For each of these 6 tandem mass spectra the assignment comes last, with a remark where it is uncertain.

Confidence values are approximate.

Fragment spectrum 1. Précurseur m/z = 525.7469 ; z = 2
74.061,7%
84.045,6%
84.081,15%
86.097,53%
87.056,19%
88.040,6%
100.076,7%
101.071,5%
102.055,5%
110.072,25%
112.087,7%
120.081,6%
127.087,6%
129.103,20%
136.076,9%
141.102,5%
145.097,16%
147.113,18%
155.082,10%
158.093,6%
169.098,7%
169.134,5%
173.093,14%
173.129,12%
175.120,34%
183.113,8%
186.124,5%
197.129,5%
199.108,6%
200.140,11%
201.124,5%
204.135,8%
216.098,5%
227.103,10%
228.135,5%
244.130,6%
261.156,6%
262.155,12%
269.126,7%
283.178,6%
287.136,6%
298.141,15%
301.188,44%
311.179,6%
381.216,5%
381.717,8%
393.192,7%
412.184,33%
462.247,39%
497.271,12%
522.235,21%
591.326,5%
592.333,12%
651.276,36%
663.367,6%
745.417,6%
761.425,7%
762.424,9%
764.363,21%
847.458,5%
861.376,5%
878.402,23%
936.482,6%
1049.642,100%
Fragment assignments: 74.061: imm T; 84.045: imm E-H2O; 86.097: imm L/I; 87.056: imm N; 102.055: imm E; 112.087: imm R-NH3; 145.097: a2; 155.082: b2-H2O; 158.093: y1-NH3; 173.093: b2; 175.120: y1; 262.155: y2; 269.126: b3-H2O; 287.136: b3; 393.192: y3; 522.235: y4; 651.276: y5; 764.363: y6; 861.376: y7-NH3; 878.402: y7
Peptide call: ATNLEEMSR
Confidence in the match: 99%
Calculated monoisotopic mass: 1049.4812 Da
Intensity explained: 36%
Backbone bonds with an ion: 7 of 8
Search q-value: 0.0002
Residues the ladder does not order: A1-T2

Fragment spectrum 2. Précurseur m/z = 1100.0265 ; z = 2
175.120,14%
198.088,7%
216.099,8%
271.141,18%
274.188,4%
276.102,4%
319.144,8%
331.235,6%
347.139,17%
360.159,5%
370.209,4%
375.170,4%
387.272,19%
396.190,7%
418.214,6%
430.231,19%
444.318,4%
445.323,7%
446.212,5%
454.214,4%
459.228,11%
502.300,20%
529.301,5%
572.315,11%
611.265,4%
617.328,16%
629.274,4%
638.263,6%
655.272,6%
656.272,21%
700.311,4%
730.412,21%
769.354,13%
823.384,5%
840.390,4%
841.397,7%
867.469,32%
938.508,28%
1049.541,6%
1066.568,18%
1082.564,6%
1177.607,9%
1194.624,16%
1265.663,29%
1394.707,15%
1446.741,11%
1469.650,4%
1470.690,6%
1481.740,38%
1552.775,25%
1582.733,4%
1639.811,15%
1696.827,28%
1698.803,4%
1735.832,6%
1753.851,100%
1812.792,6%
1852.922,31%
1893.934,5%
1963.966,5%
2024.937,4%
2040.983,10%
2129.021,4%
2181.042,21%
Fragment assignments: 175.120: y1; 198.088: b3-H2O; 216.099: b3; 274.188: y2; 276.102: SGM internal; 319.144: a4; 347.139: b4; 375.170: SGMV internal; 387.272: y3; 418.214: a5; 446.212: b5; 502.300: y4; 617.328: y5; 629.274: b8-H2O; 700.311: b9-H2O; 730.412: y6; 867.469: y7; 938.508: y8; 1049.541: y9-NH3; 1066.568: y9; 1177.607: y10-NH3; 1194.624: y10; 1265.663: y11; 1394.707: y12; 1469.650: b16; 1481.740: y13; 1552.775: y14; 1582.733: b17; 1639.811: y15; 1696.827: y16; 1735.832: y17-H2O; 1753.851: y17; 1812.792: b19; 1852.922: y18; 2024.937: b21; 2040.983: y20
Peptide call: ASGMVGGSASEAQQAHLDDLVR
Confidence in the match: 99%
Calculated monoisotopic mass: 2198.0386 Da
Intensity explained: 72%
Backbone bonds with an ion: 20 of 21
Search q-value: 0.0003
Residues the ladder does not order: A1-S2

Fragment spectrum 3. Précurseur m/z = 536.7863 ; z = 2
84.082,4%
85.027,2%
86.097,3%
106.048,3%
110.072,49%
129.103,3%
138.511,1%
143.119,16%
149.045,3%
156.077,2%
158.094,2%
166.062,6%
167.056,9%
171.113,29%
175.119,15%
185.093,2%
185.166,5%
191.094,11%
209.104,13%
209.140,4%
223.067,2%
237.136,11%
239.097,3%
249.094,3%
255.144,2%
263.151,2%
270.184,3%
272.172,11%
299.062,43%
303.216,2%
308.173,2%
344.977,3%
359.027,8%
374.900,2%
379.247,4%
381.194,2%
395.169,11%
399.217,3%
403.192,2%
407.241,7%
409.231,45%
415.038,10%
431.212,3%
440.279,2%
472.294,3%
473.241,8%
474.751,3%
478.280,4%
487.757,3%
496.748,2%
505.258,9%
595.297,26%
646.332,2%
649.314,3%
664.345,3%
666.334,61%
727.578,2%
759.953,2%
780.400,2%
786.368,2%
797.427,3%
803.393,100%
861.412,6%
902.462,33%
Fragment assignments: 110.072: imm H; 143.119: a2; 158.094: y1-NH3; 171.113: b2; 175.119: y1; 209.104: HA internal; 209.140: VH-CO internal; 237.136: VH internal; 255.144: y2-NH3; 270.184: b3; 272.172: y2; 308.173: VHA internal; 379.247: a4; 395.169: HAAD internal; 407.241: b4; 409.231: y3; 478.280: b5; 595.297: y5; 646.332: b7-H2O; 649.314: y6-NH3; 664.345: b7; 666.334: y6; 786.368: y7-NH3; 803.393: y7; 902.462: y8
Peptide call: AVVHAADHPR
Confidence in the match: 99%
Calculated monoisotopic mass: 1071.5574 Da
Intensity explained: 71%
Backbone bonds with an ion: 7 of 9
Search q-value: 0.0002
Residues the ladder does not order: A1-V2, A6-D7

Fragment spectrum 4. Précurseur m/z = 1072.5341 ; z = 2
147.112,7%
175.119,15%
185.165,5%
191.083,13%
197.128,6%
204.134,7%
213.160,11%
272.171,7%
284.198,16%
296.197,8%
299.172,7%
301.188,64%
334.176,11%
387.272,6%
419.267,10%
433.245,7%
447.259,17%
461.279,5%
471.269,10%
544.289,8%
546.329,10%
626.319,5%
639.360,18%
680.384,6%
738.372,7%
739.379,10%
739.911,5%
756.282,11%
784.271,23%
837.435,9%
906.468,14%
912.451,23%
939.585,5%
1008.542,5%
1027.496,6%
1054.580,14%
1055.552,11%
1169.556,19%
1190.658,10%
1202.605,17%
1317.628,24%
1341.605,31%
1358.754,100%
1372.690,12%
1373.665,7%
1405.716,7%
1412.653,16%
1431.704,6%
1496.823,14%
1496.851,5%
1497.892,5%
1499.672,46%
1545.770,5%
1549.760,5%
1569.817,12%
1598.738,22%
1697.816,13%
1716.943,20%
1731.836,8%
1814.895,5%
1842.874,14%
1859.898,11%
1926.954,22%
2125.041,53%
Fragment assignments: 175.119: y1; 185.165: a2; 213.160: b2; 284.198: b3; 334.176: VAY internal; 387.272: y3; 419.267: a4; 433.245: VAYV internal; 447.259: b4; 546.329: b5; 639.360: y5; 912.451: y8; 1027.496: y9; 1169.556: y11; 1341.605: y13; 1372.690: b15-H2O; 1412.653: y14; 1499.672: y15; 1598.738: y16; 1697.816: y17; 1842.874: y18-H2O
Peptide call: LVAYVVSAGDAADGTDHDVLR
Confidence in the match: 99%
Calculated monoisotopic mass: 2143.0546 Da
Intensity explained: 35%
Backbone bonds with an ion: 13 of 20
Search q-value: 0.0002
Residues the ladder does not order: L1-V2, G9-D10, G14-D16, H17-D18, V19-L20

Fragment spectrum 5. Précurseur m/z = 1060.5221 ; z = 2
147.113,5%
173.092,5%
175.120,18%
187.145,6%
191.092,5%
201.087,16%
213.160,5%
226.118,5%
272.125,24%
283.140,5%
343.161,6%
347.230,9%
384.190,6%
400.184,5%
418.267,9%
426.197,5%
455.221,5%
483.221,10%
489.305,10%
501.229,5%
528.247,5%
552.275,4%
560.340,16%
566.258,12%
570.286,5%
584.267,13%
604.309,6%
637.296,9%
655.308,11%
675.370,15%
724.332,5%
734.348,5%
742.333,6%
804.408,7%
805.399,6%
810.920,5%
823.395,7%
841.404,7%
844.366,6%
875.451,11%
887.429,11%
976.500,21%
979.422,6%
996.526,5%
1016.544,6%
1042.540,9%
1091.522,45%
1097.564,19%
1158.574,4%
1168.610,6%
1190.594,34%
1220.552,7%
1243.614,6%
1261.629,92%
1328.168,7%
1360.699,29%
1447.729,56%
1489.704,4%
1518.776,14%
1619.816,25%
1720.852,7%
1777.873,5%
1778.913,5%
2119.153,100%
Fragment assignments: 147.113: y1; 173.092: a2; 201.087: b2; 272.125: b3; 343.161: b4; 347.230: y3; 400.184: b5; 418.267: y4; 483.221: b6-H2O; 489.305: y5; 501.229: b6; 560.340: y6; 584.267: b7-H2O; 655.308: b8-H2O; 675.370: y7; 742.333: b9-H2O; 804.408: y8; 841.404: b10-H2O; 875.451: y9; 976.500: y10; 1091.522: y11; 1190.594: y12; 1243.614: y13-H2O; 1261.629: y13; 1360.699: y14; 1447.729: y15; 1518.776: y16; 1619.816: y17; 1720.852: y18; 1777.873: y19
Peptide call: AEAAGTTASVAVDTAEDAAATVK
Confidence in the match: 99%
Calculated monoisotopic mass: 2119.0281 Da
Intensity explained: 62%
Backbone bonds with an ion: 20 of 22
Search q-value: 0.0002
Residues the ladder does not order: A1-E2, T21-V22

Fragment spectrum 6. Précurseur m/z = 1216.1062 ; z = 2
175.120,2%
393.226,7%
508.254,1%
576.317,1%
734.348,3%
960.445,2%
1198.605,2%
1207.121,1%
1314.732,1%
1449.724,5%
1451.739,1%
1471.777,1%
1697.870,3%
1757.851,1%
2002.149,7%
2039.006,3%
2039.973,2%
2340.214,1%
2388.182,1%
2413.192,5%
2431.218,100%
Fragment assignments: 175.120: y1; 393.226: y3; 508.254: y4; 734.348: y6; 960.445: y8; 1471.777: b15; 1697.870: b17; 2039.006: b20; 2431.218: parent
Peptide call: VVGGSSAVNSC[Carbamidomethyl]IALRPEPEDFAR
Confidence in the match: 60%
Also possible: something else, 40%

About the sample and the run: Species: Streptomyces rimosus subsp. rimosus. Peptides were produced with trypsin as the protease. Instrument = Q Exactive HF. Fragments with a clear isotope pattern were recalculated as singly charged ions.